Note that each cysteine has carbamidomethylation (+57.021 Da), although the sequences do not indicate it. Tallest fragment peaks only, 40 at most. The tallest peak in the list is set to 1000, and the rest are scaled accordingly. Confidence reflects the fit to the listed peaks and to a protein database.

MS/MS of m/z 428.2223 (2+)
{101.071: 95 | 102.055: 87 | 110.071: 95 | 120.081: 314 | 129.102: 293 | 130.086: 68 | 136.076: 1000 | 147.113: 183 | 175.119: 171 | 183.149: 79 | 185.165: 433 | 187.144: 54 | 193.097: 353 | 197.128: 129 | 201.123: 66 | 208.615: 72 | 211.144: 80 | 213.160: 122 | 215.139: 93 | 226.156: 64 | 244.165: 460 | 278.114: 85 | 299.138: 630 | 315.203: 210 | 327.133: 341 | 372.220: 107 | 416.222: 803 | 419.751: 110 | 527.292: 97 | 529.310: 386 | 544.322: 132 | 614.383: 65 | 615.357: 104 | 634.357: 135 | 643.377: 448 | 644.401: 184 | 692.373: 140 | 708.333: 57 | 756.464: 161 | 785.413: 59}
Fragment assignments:
y(1) +R	175.119
y(4) +PSG	416.222
y(4)^2+	208.615
y(5) +I	529.310
y(6) +Y	692.373
b(2) +YY	327.133
a(2)	299.138
IP-CO internal	183.149
IP internal	211.144
imm. Y	136.076
Rank 1: YYIPSGR
Confidence: 98%
Molecular formula: C40H58N10O11; Theoretical neutral mass: 854.4287 Da; Mass error: +1.6 ppm; Bonds covered: 4 of 6; Neutral mass: 854.430 Da; Residues the ladder does not order: P4-G6

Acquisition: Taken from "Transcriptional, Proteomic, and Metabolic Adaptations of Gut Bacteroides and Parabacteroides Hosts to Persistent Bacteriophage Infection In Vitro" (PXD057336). Digestion enzyme: trypsin. Instrument: Orbitrap Exploris 480, HCD.